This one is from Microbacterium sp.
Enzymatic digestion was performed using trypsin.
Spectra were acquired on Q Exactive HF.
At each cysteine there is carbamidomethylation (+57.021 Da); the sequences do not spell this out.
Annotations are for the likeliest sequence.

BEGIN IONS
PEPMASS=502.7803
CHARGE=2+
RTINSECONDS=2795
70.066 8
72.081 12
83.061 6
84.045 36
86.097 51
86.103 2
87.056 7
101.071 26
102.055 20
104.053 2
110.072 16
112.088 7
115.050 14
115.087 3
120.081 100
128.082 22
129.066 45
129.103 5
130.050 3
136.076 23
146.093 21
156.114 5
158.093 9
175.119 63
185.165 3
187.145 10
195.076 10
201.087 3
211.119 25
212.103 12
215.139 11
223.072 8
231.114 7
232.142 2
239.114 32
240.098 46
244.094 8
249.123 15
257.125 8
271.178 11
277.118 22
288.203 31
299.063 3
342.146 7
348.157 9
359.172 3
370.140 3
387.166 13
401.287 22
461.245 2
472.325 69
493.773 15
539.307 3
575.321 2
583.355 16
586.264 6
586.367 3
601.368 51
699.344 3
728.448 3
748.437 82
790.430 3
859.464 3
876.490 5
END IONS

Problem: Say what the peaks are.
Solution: 175.119 -> y1 +R; 288.203 -> y2 +L; 401.287 -> y3 +I; 472.325 -> y4 +A; 601.368 -> y5 +E; 748.437 -> y6 +F; 876.490 -> y7 +Q; 257.125 -> b2 +QQ; 158.093 -> y1-NH3; 271.178 -> y2-NH3; 583.355 -> y5-H2O; 859.464 -> y7-NH3; 239.114 -> b2-H2O; 240.098 -> b2-NH3; 387.166 -> b3-NH3; 586.264 -> b5-H2O; 699.344 -> b6-H2O; 101.071 -> a1; 493.773 -> p-H2O(2+); 201.087 -> int EA; 249.123 -> int FE-CO; 277.118 -> int FE; 348.157 -> int FEA; 84.045 -> immonium E-H2O; 86.097 -> immonium L/I; 102.055 -> immonium E; 112.088 -> immonium R-NH3; 120.081 -> immonium F

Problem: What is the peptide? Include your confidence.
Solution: QQFEAILR
Reliability: near certain, 99%

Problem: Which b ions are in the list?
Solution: b2.

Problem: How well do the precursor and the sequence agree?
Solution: theoretical_mz=502.7798; error=+1.0 ppm.